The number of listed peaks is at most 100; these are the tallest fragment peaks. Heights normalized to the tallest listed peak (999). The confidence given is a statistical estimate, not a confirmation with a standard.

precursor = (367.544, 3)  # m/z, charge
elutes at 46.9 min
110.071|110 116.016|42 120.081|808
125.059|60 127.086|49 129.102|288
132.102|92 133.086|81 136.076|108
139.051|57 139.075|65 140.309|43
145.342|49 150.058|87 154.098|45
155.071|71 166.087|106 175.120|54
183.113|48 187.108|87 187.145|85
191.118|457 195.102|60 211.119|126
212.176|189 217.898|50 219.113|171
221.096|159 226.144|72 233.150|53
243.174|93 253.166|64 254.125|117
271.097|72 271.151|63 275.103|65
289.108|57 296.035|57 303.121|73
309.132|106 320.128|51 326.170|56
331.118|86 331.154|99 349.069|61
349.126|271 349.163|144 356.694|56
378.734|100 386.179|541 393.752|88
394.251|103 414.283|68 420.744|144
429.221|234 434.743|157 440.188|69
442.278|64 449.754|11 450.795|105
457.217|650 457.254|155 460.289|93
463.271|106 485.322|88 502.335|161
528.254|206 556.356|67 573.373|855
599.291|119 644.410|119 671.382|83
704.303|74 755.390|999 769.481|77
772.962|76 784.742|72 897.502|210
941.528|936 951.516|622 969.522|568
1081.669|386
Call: NRDAAARLTI - 99%
Elemental formula: C45H81N17O15; Matched intensity: 48%; Backbone bonds with an ion: 8 of 9; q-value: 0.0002; Source protein: Splicing factor 3B subunit 3 (SF3B3, Q15393); Position in protein: 145-154; Measured neutral mass: 1099.610 Da
Fragment annotation: 132.10 -> y1, 233.15 -> y2, 254.13 -> b2-NH3, 271.15 -> b2, 386.18 -> b3, 429.22 -> a4, 434.74 -> b8++, 440.19 -> b4-NH3, 442.28 -> internal ARLT, 457.22 -> b4, 502.34 -> y4, 528.25 -> b5, 573.37 -> y5, 599.29 -> b6, 644.41 -> y6, 755.39 -> b7, 941.53 -> a9, 951.52 -> b9-H2O, 969.52 -> b9

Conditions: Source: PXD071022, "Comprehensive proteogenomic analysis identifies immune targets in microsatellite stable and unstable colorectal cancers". Taxonomy: Homo sapiens. Frozen tumour tissue was homogenised and lysed in CHAPS. MHC I complexes were immunoprecipitated with W6/32, eluted with acid and peptides desalted on C18 stage tips. Runs used a nanoLC Aurora 25 cm C18 column with a 106 min gradient on an Orbitrap Ascend in DDA mode. Recorded for this sample: material: primary tumor tissue (colon); clinical group: colorectal adenocarcinoma; extract: HLA class I peptides (W6/32 immunoprecipitation). The peptides went into the measurement without being digested by a protease. The mass spectrometer used for acquisition was Orbitrap Ascend.